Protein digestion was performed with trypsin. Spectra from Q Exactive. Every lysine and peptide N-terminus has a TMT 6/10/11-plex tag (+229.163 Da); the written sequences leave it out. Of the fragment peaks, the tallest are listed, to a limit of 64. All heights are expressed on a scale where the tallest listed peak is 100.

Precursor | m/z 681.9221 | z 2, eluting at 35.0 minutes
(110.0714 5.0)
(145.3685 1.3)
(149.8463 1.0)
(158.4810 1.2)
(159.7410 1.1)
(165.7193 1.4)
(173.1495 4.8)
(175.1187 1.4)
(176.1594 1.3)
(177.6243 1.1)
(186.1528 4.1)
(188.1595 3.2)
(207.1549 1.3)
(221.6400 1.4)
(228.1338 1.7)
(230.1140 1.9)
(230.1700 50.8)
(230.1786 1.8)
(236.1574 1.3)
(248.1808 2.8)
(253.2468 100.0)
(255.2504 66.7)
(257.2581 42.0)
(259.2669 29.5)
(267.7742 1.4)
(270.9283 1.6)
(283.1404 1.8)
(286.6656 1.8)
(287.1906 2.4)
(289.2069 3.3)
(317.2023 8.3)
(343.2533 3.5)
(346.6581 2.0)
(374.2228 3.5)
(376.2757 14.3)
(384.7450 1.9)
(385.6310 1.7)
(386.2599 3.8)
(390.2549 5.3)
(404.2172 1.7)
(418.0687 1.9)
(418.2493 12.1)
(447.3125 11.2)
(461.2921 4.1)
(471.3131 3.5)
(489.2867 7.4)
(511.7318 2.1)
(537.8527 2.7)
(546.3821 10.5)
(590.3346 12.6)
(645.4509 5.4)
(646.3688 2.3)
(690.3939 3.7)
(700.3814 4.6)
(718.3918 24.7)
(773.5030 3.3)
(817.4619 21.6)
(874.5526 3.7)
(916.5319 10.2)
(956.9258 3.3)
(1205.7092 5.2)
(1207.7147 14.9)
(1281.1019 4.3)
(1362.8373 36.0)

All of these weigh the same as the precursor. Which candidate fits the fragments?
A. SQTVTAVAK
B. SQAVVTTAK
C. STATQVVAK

Candidate C, STATQVVAK. Tally of matched b and y ions: 6 for A, 4 for B and 13 for C.

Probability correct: 99%
Assignments:
y1	376.2757
y2	447.3125
y3	546.3821
y4	645.4509
y5	773.5030
y6	874.5526
b1	317.2023
b2	418.2493
b3	489.2867
b4	590.3346
b5	718.3918
b6	817.4619
b7	916.5319
b5-H2O	700.3814
a1	289.2069
a2	390.2549
a3	461.2921
a5	690.3939
parent	1362.8373
whole tag	230.1700